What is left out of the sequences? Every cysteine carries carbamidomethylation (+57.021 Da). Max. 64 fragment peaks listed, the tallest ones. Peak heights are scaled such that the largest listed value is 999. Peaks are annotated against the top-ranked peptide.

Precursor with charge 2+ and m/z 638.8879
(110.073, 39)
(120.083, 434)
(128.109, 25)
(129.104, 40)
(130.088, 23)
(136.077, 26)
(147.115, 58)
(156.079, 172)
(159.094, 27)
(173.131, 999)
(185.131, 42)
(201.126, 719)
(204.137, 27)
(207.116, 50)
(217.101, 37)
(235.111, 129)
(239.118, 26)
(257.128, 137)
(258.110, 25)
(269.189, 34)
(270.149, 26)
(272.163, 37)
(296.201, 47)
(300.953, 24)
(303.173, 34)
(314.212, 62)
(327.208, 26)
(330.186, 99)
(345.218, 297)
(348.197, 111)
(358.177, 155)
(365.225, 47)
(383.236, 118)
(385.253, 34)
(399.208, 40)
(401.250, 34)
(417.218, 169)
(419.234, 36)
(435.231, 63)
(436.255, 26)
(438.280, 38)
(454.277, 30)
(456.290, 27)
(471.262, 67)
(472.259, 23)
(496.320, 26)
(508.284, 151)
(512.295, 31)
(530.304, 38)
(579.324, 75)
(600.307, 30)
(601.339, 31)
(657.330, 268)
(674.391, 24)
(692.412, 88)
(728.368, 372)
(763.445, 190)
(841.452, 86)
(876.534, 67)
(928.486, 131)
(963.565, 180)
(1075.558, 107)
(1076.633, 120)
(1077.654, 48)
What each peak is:
- y(1), 147.115
- y(3), 345.218
- y(4), 508.284
- y(5), 579.324
- y(6), 692.412
- y(7), 763.445
- y(8), 876.534
- y(9), 963.565
- b(2), 201.126
- b(3), 314.212
- b(4), 401.250
- y(1)-H2O, 129.104
- y(1)-NH3, 130.088
- y(3)-H2O, 327.208
- y(6)-H2O, 674.391
- b(3)-H2O, 296.201
- b(4)-H2O, 383.236
- b(5)-H2O, 496.320
- a(2), 173.131
- int. IA, 185.131
- int. AY-CO, 207.116
- int. AY, 235.111
- int. SIA, 272.163
- int. LAY, 348.197
- int. ISIA, 385.253
- int. ALAY, 419.234
- imm. Y, 136.077
Proposed peptide: SIISIALAYPTK
Confidence: 99%
Next best: none close
Modifications: none
Calculated monoisotopic mass: 1275.7438 Da
Error: +13.6 ppm
Bonds covered: 9 of 11
Residues the ladder does not order: S1-I2, P10-T11

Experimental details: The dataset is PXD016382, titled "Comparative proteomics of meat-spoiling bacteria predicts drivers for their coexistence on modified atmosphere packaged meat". Sample conditions: material: bacterial cells; medium: meat simulation medium; time: exponential growth phase. The peptides come from proteins digested with trypsin. Recorded with HCD fragmentation (instrument: Q Exactive HF-X).